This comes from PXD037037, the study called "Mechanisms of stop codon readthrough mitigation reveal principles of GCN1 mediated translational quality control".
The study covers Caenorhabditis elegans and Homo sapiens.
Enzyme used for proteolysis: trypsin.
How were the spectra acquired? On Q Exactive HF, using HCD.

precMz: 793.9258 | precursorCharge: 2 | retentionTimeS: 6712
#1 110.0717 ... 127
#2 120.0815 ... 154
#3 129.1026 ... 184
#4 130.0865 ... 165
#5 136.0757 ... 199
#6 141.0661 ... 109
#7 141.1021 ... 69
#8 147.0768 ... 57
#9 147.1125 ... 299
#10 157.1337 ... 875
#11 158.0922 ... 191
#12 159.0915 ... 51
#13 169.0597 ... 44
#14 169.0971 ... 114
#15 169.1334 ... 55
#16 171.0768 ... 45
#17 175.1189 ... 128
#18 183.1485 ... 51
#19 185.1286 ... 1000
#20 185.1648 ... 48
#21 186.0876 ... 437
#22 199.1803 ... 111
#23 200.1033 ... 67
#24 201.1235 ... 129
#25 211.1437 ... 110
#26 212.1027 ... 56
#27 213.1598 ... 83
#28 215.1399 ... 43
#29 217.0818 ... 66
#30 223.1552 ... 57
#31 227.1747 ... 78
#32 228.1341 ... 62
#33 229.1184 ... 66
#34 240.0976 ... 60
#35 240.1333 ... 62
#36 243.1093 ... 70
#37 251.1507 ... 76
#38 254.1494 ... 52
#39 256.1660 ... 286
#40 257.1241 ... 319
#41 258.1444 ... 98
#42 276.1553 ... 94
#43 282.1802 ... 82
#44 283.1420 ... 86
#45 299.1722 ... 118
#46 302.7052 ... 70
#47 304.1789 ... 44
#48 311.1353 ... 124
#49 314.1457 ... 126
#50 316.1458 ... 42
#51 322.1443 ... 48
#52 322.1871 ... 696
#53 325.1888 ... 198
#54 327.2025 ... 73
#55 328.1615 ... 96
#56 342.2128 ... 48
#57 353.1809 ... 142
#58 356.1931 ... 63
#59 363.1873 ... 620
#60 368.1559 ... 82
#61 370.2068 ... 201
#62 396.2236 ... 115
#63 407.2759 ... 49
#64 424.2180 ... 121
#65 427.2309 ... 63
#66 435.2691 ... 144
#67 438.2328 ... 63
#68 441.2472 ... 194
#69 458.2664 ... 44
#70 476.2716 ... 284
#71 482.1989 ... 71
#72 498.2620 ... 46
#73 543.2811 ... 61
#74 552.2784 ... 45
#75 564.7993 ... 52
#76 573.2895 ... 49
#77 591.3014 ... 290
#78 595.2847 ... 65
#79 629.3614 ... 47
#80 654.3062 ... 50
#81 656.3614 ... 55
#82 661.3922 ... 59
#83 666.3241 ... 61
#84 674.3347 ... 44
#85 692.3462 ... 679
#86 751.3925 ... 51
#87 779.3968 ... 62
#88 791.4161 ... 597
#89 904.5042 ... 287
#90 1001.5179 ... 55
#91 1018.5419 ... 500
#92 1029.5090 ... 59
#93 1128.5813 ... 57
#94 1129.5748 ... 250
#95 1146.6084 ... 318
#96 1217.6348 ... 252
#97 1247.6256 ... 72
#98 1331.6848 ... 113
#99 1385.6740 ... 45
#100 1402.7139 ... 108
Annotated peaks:
y1-H2O	129.1026
y1-NH3	130.0865
y1	147.1125
a2	157.1337
AN-CO internal	158.0922
b2	185.1286
LV-CO internal	185.1648
AN internal	186.0876
AQ internal	200.1033
VT internal	201.1235
LV internal	213.1598
TD internal	217.0818
NL internal	228.1341
DI internal	229.1184
QN internal	243.1093
b3	256.1660
ANA internal	257.1241
y2-H2O	258.1444
y2	276.1553
LAN internal	299.1722
NAQ internal	314.1457
NLV internal	327.2025
a4	342.2128
b4-NH3	353.1809
QNL internal	356.1931
y3	363.1873
b4	370.2068
b5-NH3	424.2180
AQNL internal	427.2309
b5	441.2472
y4-H2O	458.2664
y4	476.2716
b6-NH3	552.2784
y10-H2O 2+	564.7993
y5-H2O	573.2895
y5	591.3014
b7-NH3	666.3241
y6-H2O	674.3347
y6	692.3462
b8-NH3	779.3968
y7	791.4161
y8	904.5042
y9-NH3	1001.5179
y9	1018.5419
y10-H2O	1128.5813
y10-NH3	1129.5748
y10	1146.6084
y11	1217.6348
y12	1331.6848
y13-NH3	1385.6740
y13	1402.7139
Ranking:
1. ALANAQNLVTDISEK, confident, 99%
Modifications: none
Elemental formula: C67H115N19O25
Precursor error: +3.7 ppm
Bond coverage: 13 of 14
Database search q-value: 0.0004
Protein match: Mitochondrial import inner membrane translocase subunit tim-13 (tin-13, O45319)
Species: Caenorhabditis elegans
Neutral mass: 1585.837 Da
Cleavage: one end was not made by the enzyme